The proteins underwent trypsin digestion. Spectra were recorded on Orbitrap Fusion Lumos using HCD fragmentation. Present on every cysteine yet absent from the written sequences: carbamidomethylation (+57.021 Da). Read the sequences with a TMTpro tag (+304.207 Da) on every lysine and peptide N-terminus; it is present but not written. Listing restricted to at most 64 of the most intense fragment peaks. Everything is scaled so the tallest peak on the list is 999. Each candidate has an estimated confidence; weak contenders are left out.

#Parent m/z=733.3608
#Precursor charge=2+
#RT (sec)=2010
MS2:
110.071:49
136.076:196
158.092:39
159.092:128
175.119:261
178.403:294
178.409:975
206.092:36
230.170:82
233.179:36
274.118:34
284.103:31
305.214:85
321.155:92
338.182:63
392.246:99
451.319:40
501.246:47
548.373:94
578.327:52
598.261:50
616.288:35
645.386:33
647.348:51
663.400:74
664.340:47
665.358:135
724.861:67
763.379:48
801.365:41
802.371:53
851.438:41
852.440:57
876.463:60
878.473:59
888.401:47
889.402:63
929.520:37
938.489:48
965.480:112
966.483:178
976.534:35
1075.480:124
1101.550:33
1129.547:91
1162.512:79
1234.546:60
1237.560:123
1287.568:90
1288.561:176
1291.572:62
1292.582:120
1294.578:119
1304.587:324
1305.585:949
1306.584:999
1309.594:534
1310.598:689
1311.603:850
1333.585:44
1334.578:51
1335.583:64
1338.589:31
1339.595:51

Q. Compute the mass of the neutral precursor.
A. Neutral mass: 1464.707 Da; formula: (m/z − 1.00728) × 2.

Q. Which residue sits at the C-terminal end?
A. R = arginine.

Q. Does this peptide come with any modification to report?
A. No modification to report.

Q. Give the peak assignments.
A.
* 175.119 = y1
* 338.182 = y2
* 501.246 = y3
* 801.365 = y5
* 888.401 = y6
* 392.246 = b1
* 578.327 = b2
* 665.358 = b3
* 851.438 = b4
* 965.480 = b5
* 158.092 = y1-NH3
* 321.155 = y2-NH3
* 598.261 = y4-NH3
* 647.348 = b3-H2O
* 136.076 = Y immonium
* 159.092 = W immonium
* 305.214 = whole tag

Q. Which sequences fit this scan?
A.
  SWSWNYYR (confident, 99%)